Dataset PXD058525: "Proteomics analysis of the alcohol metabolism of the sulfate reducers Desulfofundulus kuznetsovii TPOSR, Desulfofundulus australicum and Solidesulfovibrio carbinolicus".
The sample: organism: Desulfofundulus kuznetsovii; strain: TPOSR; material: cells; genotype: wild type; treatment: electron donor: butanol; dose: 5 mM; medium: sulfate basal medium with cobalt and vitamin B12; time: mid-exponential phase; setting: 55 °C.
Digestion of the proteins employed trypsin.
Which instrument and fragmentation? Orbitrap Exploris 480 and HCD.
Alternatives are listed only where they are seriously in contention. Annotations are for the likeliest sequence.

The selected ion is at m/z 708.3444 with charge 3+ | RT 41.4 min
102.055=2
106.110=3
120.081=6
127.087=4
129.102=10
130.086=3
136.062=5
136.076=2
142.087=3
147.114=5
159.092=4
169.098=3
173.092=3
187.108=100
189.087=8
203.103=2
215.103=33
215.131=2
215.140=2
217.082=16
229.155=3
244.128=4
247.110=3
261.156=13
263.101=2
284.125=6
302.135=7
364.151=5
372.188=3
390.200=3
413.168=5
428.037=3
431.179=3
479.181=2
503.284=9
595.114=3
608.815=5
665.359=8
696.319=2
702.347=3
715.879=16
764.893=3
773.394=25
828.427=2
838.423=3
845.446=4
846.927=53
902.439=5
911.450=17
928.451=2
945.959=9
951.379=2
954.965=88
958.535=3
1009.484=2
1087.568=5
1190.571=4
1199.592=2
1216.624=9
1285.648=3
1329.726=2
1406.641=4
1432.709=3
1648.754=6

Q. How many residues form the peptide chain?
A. Its length is 18 residues.

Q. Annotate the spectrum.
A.
mz,ion
102.055,imm E
120.081,imm F
129.102,y1-H2O
130.086,y1-NH3
147.114,y1
187.108,a2
189.087,int. SE-CO
215.103,b2
215.140,int. TL
217.082,int. SE
244.128,y2-NH3
261.156,y2
263.101,int. FD
284.125,b3-H2O
302.135,b3
364.151,int. SEF
372.188,y3-H2O
390.200,y3
413.168,b4-H2O
431.179,b4
479.181,int. SEFD
503.284,y4
608.815,y10 2+
665.359,y11 2+
702.347,parent-H2O 3+
715.879,y12 2+
773.394,y13 2+
828.427,y7-NH3
845.446,y7
846.927,y14 2+
902.439,y15-H2O 2+
911.450,y15 2+
945.959,y16-H2O 2+
954.965,y16 2+
958.535,y8
1087.568,y9
1199.592,y10-NH3
1216.624,y10

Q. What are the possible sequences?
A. DVSEFDTLEELRADLENK
Conf.: 0.99

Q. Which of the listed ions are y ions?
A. y1, y2, y3, y4, y7, y8, y9, y10, y11, y12, y13, y14, y15 and y16.